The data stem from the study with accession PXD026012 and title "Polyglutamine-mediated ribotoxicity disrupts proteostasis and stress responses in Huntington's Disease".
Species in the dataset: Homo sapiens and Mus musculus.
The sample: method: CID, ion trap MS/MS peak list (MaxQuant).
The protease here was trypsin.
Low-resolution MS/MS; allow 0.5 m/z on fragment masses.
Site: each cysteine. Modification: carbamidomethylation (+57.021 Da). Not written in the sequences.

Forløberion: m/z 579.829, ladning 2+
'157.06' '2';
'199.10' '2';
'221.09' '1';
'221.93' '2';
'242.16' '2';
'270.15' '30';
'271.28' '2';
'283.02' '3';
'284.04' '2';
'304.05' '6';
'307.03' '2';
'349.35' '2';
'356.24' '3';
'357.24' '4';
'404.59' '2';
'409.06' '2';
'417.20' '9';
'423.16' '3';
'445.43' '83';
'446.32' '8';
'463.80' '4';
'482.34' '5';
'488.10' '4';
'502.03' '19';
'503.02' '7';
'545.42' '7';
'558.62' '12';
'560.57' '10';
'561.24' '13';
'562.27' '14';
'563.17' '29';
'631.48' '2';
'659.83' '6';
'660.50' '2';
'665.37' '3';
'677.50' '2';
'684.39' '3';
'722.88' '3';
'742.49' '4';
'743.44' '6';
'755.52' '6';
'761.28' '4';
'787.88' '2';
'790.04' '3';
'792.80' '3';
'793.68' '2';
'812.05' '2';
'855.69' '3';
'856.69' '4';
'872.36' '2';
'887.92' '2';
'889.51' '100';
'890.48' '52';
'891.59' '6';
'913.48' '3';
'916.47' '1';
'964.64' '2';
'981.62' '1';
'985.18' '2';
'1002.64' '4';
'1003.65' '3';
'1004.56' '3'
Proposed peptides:
  [Carbamyl]-LLPDFLLER, probability 0.85
Theoretical neutral mass: 1157.6445 Da | Matched intensity: 60% | Bond coverage: 5 of 8 | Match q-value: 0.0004 | Measured neutral mass: 1157.643 Da | Order not fixed by the main ion series: P3-D4, F5-L6, E8-R9
Fragment ions: [(889.51, "y_7"), (445.43, "y_7^2"), (890.48, "y_7+i"), (270.15, "b_2"), (502.03, "y_8^2"), (417.20, "y_3"), (304.05, "y_2"), (482.34, "b_4"), (1002.64, "y_8"), (742.49, "b_6"), (855.69, "b_7"), (1003.65, "y_8+i"), (242.16, "a_2")]